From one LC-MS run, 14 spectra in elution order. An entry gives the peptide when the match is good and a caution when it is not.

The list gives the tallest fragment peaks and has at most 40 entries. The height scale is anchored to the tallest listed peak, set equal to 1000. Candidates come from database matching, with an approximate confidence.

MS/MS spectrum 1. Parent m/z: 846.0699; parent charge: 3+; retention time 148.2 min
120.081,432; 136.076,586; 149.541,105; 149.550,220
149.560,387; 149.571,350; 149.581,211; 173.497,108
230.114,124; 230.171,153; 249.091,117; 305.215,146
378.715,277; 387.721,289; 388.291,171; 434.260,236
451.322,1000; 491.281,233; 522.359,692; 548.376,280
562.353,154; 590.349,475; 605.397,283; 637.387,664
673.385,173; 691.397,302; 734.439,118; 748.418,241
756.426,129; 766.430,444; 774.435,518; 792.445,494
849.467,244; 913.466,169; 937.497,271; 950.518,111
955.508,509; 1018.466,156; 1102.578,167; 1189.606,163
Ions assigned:
  120.08 F immonium
  136.08 Y immonium
  249.09 internal TM[Oxidation]
  305.22 cleaved tag
  434.26 b1
  451.32 y1
  491.28 b2
  522.36 y2
  562.35 a3
  590.35 b3
  637.39 y3
  673.39 b4-H2O
  691.40 b4
  748.42 y4-H2O
  766.43 y4
  774.44 b5-H2O
  792.45 b5
  849.47 y5-CH4SO
  913.47 y5
  937.50 b6-H2O
  950.52 y6-CH4SO
  955.51 b6
  1102.58 b7
  1189.61 b8
Peptide: [TMTpro]-EGVTTYFSGDC[Carbamidomethyl]TM[Oxidation]EDAK[TMTpro] with an M+1 precursor (prob. 99%)
Backbone bonds with an ion: 13 of 16

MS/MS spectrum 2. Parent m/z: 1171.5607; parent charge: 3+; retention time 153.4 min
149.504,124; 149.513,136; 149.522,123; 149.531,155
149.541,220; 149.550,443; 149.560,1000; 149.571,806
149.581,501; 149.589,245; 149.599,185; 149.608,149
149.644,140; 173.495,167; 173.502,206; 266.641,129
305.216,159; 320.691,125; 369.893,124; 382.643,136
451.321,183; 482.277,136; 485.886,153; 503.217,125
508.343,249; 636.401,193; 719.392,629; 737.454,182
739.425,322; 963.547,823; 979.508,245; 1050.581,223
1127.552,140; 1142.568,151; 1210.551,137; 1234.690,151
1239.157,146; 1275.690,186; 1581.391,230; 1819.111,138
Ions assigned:
  305.22 cleaved tag
  451.32 y1
  482.28 y6++
  508.34 y2
  636.40 y3
  719.39 b4
  737.45 y4
  963.55 y6
  979.51 b6
  1050.58 y7
  1142.57 b7
  1275.69 y10
Peptide: [TMTpro]-LGEDPYYTEN[Deamidated]GGGQGYSSGPGASPETQGK[TMTpro] (prob. 75%); or [TMTpro]-LGEDPYYTENGGGQGYSSGPGASPETQGK[TMTpro] with an M+1 precursor (prob. 10%)
Deamidation and a 13C precursor both add about 1 Da.
Species: Mus musculus

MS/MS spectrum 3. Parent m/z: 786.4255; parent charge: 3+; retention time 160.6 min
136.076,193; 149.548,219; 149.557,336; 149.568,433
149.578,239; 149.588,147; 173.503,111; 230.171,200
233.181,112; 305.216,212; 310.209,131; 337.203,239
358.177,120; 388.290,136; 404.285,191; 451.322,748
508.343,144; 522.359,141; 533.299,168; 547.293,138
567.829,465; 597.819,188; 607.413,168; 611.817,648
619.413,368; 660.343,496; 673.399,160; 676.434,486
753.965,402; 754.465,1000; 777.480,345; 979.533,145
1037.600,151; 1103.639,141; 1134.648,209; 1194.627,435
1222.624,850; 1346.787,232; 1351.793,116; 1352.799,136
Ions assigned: no ion series assigned
Peptide: no peptide assigned

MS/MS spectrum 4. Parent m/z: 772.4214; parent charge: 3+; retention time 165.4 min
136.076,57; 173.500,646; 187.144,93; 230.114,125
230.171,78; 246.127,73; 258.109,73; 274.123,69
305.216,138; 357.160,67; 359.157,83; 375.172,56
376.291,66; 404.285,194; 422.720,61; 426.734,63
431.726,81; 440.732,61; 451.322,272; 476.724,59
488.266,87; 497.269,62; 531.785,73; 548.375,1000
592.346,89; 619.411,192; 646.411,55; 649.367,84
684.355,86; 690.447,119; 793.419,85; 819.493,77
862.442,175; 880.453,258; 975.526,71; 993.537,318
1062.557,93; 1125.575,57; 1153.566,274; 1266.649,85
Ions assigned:
  230.11 internal TQ
  246.13 internal IC[Carbamidomethyl]-CO
  258.11 internal QE
  274.12 internal IC[Carbamidomethyl]
  305.22 cleaved tag
  357.16 internal C[Carbamidomethyl]IT-H2O
  359.16 internal TQE
  375.17 internal C[Carbamidomethyl]IT
  376.29 a1
  404.29 b1
  451.32 y1
  548.38 y2
  592.35 b3
  619.41 y3
  649.37 b4
  690.45 y4
  793.42 b6
  819.49 y5
  862.44 b7-H2O
  880.45 b7
  975.53 b8-H2O
  993.54 b8
  1125.58 a9
  1153.57 b9
  1266.65 b10
Peptide: [TMTpro]-VGMGSGSIC[Carbamidomethyl]ITQEAAPK[TMTpro] with an M+1 precursor (prob. 99%)
Backbone bonds with an ion: 13 of 16
Species: Mus musculus

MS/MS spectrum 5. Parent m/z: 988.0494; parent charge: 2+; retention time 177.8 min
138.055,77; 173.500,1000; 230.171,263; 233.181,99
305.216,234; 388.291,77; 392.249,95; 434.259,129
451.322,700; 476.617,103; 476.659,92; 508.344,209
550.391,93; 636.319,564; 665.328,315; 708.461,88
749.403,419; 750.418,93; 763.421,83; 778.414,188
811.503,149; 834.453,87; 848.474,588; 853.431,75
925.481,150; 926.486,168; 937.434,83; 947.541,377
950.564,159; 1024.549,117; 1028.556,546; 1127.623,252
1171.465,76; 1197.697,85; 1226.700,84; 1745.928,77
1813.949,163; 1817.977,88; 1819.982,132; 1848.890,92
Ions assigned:
  305.22 cleaved tag
  392.25 b1
  451.32 y1
  550.39 y2
  636.32 b3
  749.40 b4
  811.50 y5
  848.47 b5
  947.54 b6
  1028.56 y7
  1127.62 y8
  1226.70 y9
Peptide: [TMTpro]-SEDIVVGC[Carbamidomethyl]GGFVK[TMTpro] (prob. 99%)
Precursor error: +5.1 ppm
Backbone bonds with an ion: 8 of 12
Species: Mus musculus

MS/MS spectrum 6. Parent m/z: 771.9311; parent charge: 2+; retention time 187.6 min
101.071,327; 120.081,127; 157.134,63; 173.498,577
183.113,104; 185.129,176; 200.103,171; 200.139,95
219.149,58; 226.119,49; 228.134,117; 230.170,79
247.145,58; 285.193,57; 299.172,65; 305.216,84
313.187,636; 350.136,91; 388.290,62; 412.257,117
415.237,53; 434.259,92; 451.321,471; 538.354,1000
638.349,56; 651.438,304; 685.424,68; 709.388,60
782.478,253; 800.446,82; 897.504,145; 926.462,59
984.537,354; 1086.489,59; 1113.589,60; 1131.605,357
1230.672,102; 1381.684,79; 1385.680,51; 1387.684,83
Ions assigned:
  101.07 Q immonium
  120.08 F immonium
  157.13 a2
  185.13 b2
  200.10 internal AQ
  200.14 internal QV-CO
  219.15 internal VF-CO
  228.13 internal QV
  247.15 internal VF
  285.19 a3
  299.17 internal AQV
  305.22 cleaved tag
  313.19 b3
  350.14 internal FSD
  412.26 b4
  451.32 y1
  538.35 y2
  651.44 y3
  782.48 y4
  897.50 y5
  984.54 y6
  1113.59 y7-H2O
  1131.61 y7
  1230.67 y8
Peptide: LAQVFSDMISK[TMTpro] (prob. 99%)
Precursor error: +1.8 ppm
Backbone bonds with an ion: 9 of 10
Species: Mus musculus

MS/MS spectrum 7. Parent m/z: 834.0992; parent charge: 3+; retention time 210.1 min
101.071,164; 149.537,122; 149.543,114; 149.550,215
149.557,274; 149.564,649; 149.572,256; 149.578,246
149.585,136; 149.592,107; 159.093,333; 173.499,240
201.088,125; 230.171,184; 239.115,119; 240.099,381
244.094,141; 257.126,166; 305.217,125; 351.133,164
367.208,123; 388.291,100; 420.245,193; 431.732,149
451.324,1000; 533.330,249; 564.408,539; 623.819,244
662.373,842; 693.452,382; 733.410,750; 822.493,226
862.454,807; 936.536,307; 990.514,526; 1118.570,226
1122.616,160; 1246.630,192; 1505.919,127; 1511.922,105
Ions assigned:
  101.07 Q immonium
  159.09 W immonium
  201.09 internal EA
  244.09 internal NE
  257.13 internal QQ
  305.22 cleaved tag
  420.25 b1
  451.32 y1
  533.33 b2
  564.41 y2
  662.37 b3
  693.45 y3
  733.41 b4
  822.49 y4
  862.45 b5
  936.54 y5
  990.51 b6
  1118.57 b7
  1122.62 y6
  1246.63 b8
Peptide: [TMTpro]-DLEAEQQQMWNEELK[TMTpro] with an M+1 precursor (prob. 99%)
Backbone bonds with an ion: 14 of 14
Species: Mus musculus

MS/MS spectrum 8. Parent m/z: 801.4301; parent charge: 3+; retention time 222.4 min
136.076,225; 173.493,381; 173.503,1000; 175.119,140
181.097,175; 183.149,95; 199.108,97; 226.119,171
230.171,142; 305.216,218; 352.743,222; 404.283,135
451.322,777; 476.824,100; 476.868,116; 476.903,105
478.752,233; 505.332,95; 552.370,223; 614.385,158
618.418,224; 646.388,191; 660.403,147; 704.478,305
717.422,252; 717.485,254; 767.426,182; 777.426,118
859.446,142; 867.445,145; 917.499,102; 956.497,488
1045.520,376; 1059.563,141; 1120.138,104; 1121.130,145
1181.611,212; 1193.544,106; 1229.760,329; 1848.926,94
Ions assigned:
  175.12 y1
  305.22 cleaved tag
  404.28 b1
  478.75 y9++
  505.33 b2
  618.42 b3
  717.49 b4
  859.45 y8
  956.50 y9
  1181.61 y11
Peptide: [TMTpro]-VTLVVDC[Carbamidomethyl]EPQPPTFGQGPR with an M+1 precursor (prob. 90%)
Backbone bonds with an ion: 8 of 18
Species: Mus musculus

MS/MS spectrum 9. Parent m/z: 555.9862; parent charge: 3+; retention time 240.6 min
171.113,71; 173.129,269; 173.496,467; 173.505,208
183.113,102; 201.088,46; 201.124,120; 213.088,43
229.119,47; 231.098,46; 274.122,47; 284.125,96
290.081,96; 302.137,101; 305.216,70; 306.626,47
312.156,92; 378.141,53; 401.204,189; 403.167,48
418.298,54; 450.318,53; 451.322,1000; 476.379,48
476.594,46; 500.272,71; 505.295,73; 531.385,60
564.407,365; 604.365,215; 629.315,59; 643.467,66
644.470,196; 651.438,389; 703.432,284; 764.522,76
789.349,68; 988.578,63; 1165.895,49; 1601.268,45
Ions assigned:
  171.11 internal AV
  173.13 a2
  183.11 b2-H2O
  201.09 internal EA
  201.12 b2
  213.09 internal TE-H2O
  229.12 internal VE
  231.10 internal TE
  274.12 internal C[Carbamidomethyl]L
  284.13 internal TEA-H2O
  290.08 internal EC[Carbamidomethyl]
  302.14 internal TEA
  305.22 cleaved tag
  312.16 b3-H2O
  401.20 b4
  403.17 internal EC[Carbamidomethyl]L
  451.32 y1
  500.27 b5
  564.41 y2
  629.32 b6
  651.44 y3
  764.52 y4
  789.35 b7
Peptide: VTEAVEC[Carbamidomethyl]LLSLK[TMTpro] (prob. 99%)
Precursor error: +1.5 ppm
Backbone bonds with an ion: 9 of 11
Species: Mus musculus

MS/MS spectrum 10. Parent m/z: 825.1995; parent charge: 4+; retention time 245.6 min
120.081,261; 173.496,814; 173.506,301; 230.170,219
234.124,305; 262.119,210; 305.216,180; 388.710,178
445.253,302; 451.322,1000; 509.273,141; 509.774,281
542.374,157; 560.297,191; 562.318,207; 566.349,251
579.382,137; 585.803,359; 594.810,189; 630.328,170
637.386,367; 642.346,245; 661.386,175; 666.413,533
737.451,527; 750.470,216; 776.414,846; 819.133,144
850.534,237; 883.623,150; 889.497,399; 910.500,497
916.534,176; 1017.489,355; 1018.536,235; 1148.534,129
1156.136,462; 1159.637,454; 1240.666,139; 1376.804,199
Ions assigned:
  305.22 cleaved tag
  451.32 y1
  562.32 b2
  579.38 y2
  661.39 b3
  666.41 y3
  737.45 y4
  776.41 b4
  850.53 y5
  889.50 b5
  1018.54 b6
  1376.80 y11
Peptide: [TMTpro]-EQVDLETSAVQSETVPASASLLASQK[TMTpro] with an M+1 precursor (prob. 90%)
Backbone bonds with an ion: 11 of 25
Species: Mus musculus

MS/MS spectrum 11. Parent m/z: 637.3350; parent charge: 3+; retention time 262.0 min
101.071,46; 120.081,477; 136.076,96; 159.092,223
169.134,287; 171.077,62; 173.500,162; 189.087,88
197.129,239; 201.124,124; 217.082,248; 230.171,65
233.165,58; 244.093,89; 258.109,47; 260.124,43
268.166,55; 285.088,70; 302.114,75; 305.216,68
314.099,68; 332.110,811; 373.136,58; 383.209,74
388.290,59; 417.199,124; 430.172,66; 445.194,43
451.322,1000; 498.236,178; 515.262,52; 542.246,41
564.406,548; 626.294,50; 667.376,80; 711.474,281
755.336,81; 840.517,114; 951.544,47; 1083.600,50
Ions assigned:
  101.07 Q immonium
  120.08 F immonium
  159.09 W immonium
  169.13 internal PV-CO
  189.09 a2
  197.13 internal PV
  217.08 b2
  244.09 internal DQ
  258.11 internal QE
  302.11 internal WD
  305.22 cleaved tag
  314.10 b3-H2O
  332.11 b3
  373.14 internal DQE
  383.21 internal PVW
  417.20 a4
  430.17 internal WDQ
  445.19 b4
  451.32 y1
  498.24 internal PVWD
  542.25 b5
  564.41 y2
  626.29 internal PVWDQ
  711.47 y3
  755.34 internal PVWDQE
  840.52 y4
  951.54 y5-NH3
  1083.60 y6
Peptide: TDDIPVWDQEFLK[TMTpro] (prob. 99%)
Precursor error: +2.0 ppm
Backbone bonds with an ion: 9 of 12
Species: Mus musculus

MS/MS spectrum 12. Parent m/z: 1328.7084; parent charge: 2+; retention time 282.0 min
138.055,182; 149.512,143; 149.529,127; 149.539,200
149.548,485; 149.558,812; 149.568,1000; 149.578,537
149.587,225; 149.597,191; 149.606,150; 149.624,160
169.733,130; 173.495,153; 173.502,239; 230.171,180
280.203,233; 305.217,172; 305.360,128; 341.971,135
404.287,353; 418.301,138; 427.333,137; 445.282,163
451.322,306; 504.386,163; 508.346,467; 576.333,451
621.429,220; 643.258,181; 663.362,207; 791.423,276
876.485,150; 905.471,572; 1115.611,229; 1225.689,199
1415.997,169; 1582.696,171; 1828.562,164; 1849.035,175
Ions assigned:
  305.22 cleaved tag
  404.29 b1
  451.32 y1
  508.35 y2
  576.33 b3
  621.43 y3
  663.36 b4
  791.42 b5
  905.47 b6
  1115.61 b8
  1225.69 y9
Peptide: [TMTpro]-VGDSQNPLLSDGDLSTMIGK[TMTpro] with an M+1 precursor (prob. 99%)
Backbone bonds with an ion: 10 of 19
Species: Mus musculus

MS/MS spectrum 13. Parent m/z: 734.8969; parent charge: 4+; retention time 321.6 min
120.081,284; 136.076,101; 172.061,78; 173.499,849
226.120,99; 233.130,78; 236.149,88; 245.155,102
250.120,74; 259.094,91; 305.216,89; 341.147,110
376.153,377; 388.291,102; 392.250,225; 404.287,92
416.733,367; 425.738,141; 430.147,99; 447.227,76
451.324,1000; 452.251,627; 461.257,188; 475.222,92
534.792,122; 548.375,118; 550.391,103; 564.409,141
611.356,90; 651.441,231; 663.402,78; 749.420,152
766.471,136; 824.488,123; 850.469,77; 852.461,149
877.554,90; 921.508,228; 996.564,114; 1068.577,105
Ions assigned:
  120.08 F immonium
  136.08 Y immonium
  305.22 cleaved tag
  376.15 internal PYD
  392.25 b1
  451.32 y1
  475.22 internal PYDV
  564.41 y2
  651.44 y3
  749.42 b4
  766.47 y4
  850.47 b5
  921.51 b6
  996.56 y6
  1068.58 b7
Peptide: [TMTpro]-SPPYTAFLGNLPYDVTEDSIK[TMTpro] with an M+1 precursor (prob. 95%)
Backbone bonds with an ion: 10 of 20
Species: Mus musculus

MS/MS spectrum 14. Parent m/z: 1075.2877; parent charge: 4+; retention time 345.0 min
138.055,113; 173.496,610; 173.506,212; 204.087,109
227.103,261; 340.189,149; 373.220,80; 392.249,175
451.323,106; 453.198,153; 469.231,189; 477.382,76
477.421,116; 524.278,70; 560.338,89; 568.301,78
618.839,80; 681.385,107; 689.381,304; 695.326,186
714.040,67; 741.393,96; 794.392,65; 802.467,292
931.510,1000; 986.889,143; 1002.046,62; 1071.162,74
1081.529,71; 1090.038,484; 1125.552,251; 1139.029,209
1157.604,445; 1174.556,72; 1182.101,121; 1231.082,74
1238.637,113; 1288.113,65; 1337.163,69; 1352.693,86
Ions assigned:
  227.10 internal EP
  340.19 internal LEP
  373.22 y3
  392.25 b1
  453.20 internal EPEP
  469.23 internal ELEP
  560.34 b3
  568.30 internal PELEV
  681.39 internal PELEVL
  689.38 b4
  695.33 internal PEPELE
  741.39 y14-H3PO4++
  802.47 b5
  931.51 b6
  1090.04 y21-H3PO4++
  1125.55 y22-H3PO4++
  1139.03 y21++
  1157.60 b8
  1174.56 y22++
  1182.10 y23-H3PO4++
  1231.08 y23++
  1238.64 y24-H3PO4++
  1337.16 y25++
  1352.69 y26-H3PO4++
Peptide: [TMTpro]-SPAELEPEPELEVLLAPVEEAGDADEGTVTRPLS[Phospho]PTR (prob. 75%); or [TMTpro]-SPAELEPEPELEVLLAPVEEAGDADEGTVT[Phospho]RPLSPTR (prob. 5%); or [TMTpro]-SPAELEPEPELEVLLAPVEEAGDADEGT[Phospho]VTRPLSPTR (prob. 5%)
The peaks do not settle the modification site.
Species: Mus musculus

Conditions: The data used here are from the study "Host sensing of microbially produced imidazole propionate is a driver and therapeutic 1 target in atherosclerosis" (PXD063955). Organism(s): Mus musculus. The enzyme used for digestion was trypsin. MS instrument: Orbitrap Fusion | fragmentation: HCD.